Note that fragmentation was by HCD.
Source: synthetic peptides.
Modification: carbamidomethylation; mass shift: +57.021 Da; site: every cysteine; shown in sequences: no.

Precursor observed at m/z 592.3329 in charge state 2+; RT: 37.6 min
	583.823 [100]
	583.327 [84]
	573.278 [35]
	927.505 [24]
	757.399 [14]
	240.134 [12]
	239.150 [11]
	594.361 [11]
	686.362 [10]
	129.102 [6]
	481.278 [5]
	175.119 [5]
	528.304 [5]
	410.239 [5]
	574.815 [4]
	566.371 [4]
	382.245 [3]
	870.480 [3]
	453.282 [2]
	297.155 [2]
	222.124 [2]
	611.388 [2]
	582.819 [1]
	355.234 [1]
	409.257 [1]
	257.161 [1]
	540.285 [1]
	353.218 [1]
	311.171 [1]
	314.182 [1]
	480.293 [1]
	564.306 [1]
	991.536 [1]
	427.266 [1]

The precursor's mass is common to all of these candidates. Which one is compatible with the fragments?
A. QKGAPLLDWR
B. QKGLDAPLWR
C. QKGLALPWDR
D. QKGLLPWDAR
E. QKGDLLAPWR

Best fit: C
Number of matched b and y ions: 6 for A, 8 for B, 11 for C, 8 for D and 6 for E.

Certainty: almost certain
Identified fragments:
mz,ion
175.119,y1
573.278,y4
686.362,y5
757.399,y6
870.480,y7
927.505,y8
528.304,y9²⁺
257.161,b2
314.182,b3
427.266,b4
611.388,b6
239.150,b2-H2O
240.134,b2-NH3
297.155,b3-NH3
409.257,b4-H2O
410.239,b4-NH3
480.293,b5-H2O
481.278,b5-NH3
594.361,b6-NH3
991.536,b9-H2O
583.327,parent-H2O²⁺
583.823,parent-NH3²⁺
355.234,int GLAL